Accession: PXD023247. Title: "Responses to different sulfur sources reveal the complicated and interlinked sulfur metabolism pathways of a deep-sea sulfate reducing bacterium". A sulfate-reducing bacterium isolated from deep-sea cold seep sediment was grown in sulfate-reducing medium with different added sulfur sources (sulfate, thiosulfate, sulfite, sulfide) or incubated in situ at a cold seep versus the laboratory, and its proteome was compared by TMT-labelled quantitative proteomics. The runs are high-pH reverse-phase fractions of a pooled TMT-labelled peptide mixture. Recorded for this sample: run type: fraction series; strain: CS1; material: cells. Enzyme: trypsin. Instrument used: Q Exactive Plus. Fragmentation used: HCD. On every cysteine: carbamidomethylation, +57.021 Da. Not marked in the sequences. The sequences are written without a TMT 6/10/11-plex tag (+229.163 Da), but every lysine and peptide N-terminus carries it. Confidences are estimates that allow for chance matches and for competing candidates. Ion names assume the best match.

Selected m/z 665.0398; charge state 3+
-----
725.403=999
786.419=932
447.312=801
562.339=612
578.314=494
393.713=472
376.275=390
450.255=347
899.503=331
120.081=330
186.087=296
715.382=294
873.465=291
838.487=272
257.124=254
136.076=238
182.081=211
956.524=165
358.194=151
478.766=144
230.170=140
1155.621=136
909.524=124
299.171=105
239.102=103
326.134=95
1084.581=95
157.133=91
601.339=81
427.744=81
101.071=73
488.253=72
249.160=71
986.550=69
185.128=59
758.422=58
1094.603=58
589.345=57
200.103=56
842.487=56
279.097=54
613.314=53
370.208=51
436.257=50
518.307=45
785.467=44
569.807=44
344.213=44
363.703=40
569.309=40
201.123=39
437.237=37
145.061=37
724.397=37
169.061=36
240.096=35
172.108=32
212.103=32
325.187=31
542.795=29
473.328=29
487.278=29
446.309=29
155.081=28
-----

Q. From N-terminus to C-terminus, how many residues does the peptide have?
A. 14 amino acid residues.

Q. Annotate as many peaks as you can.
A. 725.403 (y4), 786.419 (b5), 447.312 (y2), 562.339 (y3), 376.275 (y1), 899.503 (b6), 186.087 (int NA), 715.382 (b4), 838.487 (y5), 257.124 (int GQA), 136.076 (immonium Y), 956.524 (b7), 230.170 (tag ion), 1155.621 (b9), 909.524 (y6), 299.171 (int LNA), 1084.581 (b8), 157.133 (int AI-CO), 601.339 (b3), 101.071 (immonium Q), 488.253 (b2), 185.128 (int AI), 758.422 (a5), 1094.603 (y8), 200.103 (int QA), 279.097 (int YD), 370.208 (int AIGQ), 172.108 (int QA-CO)

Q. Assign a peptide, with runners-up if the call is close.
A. EELNAIGQAIYDAK (99%)

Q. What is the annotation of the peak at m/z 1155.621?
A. The annotation at m/z 1155.621 is b9, which stands for the first 9 residues (EELNAIGQA), charge 1+.

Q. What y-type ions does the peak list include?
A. y1, y2, y3, y4, y5, y6 and y8.

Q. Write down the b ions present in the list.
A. b2, b3, b4, b5, b6, b7, b8 and b9.

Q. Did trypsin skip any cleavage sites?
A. No site was missed.